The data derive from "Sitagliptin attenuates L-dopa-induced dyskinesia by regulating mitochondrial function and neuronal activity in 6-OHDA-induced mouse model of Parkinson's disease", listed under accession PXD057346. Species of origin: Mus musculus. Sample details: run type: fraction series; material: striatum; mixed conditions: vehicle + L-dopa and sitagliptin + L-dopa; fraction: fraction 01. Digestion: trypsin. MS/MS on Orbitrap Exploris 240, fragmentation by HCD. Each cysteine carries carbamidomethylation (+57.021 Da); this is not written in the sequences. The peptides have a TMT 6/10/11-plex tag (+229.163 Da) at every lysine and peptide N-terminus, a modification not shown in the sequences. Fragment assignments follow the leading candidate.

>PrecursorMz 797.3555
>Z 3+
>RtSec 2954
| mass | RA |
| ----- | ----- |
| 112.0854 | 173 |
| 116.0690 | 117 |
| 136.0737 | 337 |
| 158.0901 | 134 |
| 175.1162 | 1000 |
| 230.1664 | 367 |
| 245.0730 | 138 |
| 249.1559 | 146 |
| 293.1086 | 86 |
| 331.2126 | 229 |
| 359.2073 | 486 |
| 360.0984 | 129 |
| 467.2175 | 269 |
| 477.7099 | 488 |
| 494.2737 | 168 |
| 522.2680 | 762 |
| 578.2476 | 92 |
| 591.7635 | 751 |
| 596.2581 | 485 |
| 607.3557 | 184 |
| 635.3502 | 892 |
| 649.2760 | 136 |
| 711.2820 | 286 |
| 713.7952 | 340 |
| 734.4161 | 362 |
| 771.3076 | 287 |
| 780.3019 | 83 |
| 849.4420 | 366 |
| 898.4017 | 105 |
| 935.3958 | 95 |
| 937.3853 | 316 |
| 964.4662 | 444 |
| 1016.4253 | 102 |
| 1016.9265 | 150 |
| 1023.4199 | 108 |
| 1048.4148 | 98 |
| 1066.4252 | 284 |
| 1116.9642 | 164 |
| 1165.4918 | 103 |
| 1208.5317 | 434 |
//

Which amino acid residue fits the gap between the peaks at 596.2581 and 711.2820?
Observed 115.0239, residue mass 115.0269, matched to aspartate (D).

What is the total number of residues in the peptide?
Number of residues: 17.

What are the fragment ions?
175.1162 -> y1 +R | 467.2175 -> y3 +YE | 596.2581 -> y4 +E | 711.2820 -> y5 +D | 477.7099 -> y7^2 +SR | 591.7635 -> y9^2 +VE | 649.2760 -> y10^2 +D | 713.7952 -> y11^2 +E | 771.3076 -> y12^2 +D | 1016.4253 -> y16^2 | 359.2073 -> b1 +E | 522.2680 -> b2 +Y | 635.3502 -> b3 +I | 734.4161 -> b4 +V | 849.4420 -> b5 +D | 964.4662 -> b6 +D | 1208.5317 -> b8 +ED | 158.0901 -> y1-NH3 | 578.2476 -> y4-H2O | 937.3853 -> y7-NH3 | 1066.4252 -> y8-NH3 | 1165.4918 -> y9-NH3 | 331.2126 -> a1 | 494.2737 -> a2 | 607.3557 -> a3 | 245.0730 -> DE internal | 293.1086 -> EY internal | 360.0984 -> DDE internal | 112.0854 -> imm(R-NH3) | 136.0737 -> imm(Y) | 230.1664 -> whole tag | 1016.9265 -> y16^2 M+1

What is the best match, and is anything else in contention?
1. EYIVDDEDVESRDEYER, probability 99%

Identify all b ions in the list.
b1, b2, b3, b4, b5, b6 and b8.

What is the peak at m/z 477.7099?
m/z 477.7099 corresponds to y7^2, i.e. the last 7 residues (SRDEYER), charge 2+.

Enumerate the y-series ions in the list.
y1, y3, y4, y5, y7, y9, y10, y11, y12 and y16.

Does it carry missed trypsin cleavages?
missed=1; after R12.